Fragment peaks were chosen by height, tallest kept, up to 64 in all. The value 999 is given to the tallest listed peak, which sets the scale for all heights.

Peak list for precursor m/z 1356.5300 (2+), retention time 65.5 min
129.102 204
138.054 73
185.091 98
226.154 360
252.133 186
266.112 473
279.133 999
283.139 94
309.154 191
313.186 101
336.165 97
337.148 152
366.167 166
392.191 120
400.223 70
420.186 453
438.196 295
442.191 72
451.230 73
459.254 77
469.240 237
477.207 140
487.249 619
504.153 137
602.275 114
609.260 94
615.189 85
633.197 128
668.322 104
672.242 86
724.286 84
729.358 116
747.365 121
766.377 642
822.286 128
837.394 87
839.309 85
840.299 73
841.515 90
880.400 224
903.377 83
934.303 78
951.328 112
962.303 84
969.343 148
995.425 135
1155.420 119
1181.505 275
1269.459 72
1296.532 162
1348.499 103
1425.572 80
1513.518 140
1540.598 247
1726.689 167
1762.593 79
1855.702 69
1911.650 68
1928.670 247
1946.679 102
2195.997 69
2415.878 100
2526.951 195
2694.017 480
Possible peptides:
  QGPATGDDDEWDEDWDDPKSSSPY (99%)
Theoretical neutral mass: 2711.0419 Da | Mass error: +1.3 ppm | Matched intensity: 54% | From protein: Sorting nexin-9 (Snx9, Q91VH2) | Residues the ladder does not order: Q1-G2, A4-E10, D17-P18, K19-S21, P23-Y24
Marked peaks:
* 185.091 = internal-SP
* 226.154 = internal-PK
* 266.112 = b3-NH3
* 279.133 = y2
* 283.139 = b3
* 313.186 = internal-PKS
* 336.165 = b4-H2O
* 337.148 = b4-NH3
* 366.167 = y3
* 438.196 = b5-NH3
* 442.191 = internal-PATGD
* 487.249 = internal-PKSSS
* 609.260 = b7-H2O
* 668.322 = y6
* 724.286 = b8-H2O
* 747.365 = y7-H2O
* 839.309 = b9-H2O
* 840.299 = b9-NH3
* 880.400 = y8
* 969.343 = b10-NH3
* 995.425 = y9
* 1155.420 = b11-NH3
* 1181.505 = y10
* 1269.459 = b12-H2O
* 1296.532 = y11
* 1425.572 = y12
* 1513.518 = b14-H2O
* 1540.598 = y13
* 1726.689 = y14
* 2526.951 = y22

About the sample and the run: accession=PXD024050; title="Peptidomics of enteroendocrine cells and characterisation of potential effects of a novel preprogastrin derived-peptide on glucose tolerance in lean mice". Sample origin: Mus musculus. Enzyme: none (no digestion step). Mass spectrometer used: Q Exactive.